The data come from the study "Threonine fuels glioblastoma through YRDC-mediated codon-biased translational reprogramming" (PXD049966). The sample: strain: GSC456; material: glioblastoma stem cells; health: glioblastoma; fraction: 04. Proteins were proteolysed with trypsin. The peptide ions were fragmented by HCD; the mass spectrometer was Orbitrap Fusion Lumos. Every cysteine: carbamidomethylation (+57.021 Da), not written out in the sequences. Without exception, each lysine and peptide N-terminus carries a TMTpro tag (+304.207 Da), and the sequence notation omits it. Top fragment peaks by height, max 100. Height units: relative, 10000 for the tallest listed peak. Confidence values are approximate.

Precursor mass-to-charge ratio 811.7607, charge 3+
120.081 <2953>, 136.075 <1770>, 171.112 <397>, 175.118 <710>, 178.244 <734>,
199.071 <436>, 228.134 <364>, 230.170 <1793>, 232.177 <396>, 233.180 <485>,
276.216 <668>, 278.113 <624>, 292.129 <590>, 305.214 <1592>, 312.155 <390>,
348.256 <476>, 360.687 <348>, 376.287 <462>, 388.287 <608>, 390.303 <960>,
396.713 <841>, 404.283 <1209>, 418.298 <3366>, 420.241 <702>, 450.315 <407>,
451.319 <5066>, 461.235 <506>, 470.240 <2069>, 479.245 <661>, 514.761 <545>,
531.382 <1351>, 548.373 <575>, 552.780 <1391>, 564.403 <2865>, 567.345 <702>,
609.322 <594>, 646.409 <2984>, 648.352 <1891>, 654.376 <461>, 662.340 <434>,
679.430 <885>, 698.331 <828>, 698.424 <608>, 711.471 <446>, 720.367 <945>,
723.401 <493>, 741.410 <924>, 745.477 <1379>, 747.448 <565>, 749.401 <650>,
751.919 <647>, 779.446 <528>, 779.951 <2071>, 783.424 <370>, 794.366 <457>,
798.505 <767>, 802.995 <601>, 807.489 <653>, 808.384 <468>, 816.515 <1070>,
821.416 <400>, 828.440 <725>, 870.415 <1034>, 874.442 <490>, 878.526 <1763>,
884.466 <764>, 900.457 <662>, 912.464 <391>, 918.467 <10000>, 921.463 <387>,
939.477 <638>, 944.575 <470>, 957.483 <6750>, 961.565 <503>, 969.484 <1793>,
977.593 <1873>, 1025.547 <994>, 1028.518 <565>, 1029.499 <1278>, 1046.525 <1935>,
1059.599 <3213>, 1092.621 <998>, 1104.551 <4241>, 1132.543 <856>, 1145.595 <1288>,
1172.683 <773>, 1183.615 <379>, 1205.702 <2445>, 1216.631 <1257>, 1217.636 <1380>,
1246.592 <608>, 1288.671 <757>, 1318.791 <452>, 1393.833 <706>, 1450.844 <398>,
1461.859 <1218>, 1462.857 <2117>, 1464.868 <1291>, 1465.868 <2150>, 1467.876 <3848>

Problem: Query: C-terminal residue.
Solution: Arginine, i.e. R.

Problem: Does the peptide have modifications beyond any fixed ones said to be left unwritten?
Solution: No, none.

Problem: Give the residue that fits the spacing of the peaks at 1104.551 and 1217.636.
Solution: The spacing of 113.085 matches leucine or isoleucine (L/I), whose residue mass is 113.084.

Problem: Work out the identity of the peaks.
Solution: 120.081 (imm(F)) | 136.075 (imm(Y)) | 175.118 (y1) | 305.214 (tag ion) | 360.687 (y6++) | 376.287 (a1) | 404.283 (b1) | 461.235 (int EFLA) | 514.761 (y9-H2O++) | 567.345 (b2) | 654.376 (b3) | 720.367 (y6) | 723.401 (b4-H2O) | 741.410 (b4) | 821.416 (y7) | 828.440 (b5) | 900.457 (y8-H2O) | 918.467 (y8) | 939.477 (b6-H2O) | 957.483 (b6) | 1028.518 (y9-H2O) | 1029.499 (y9-NH3) | 1046.525 (y9) | 1104.551 (b7) | 1145.595 (y10) | 1216.631 (y11) | 1217.636 (b8) | 1288.671 (b9)

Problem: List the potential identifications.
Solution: VYSSSEFLAVQPTPTFAER
Probability correct: 0.99
Looks chimeric with: ILDVAQDLK (2+, m/z 812.00): 451.319 (y1) | 531.382 (b2) | 564.403 (y2) | 646.409 (b3) | 679.430 (y3) | 745.477 (b4) | 807.489 (y4) | 816.515 (b5) | 878.526 (y5) | 944.575 (b6) | 977.593 (y6) | 1059.599 (b7) | 1092.621 (y7) | 1172.683 (b8) | 1205.702 (y8)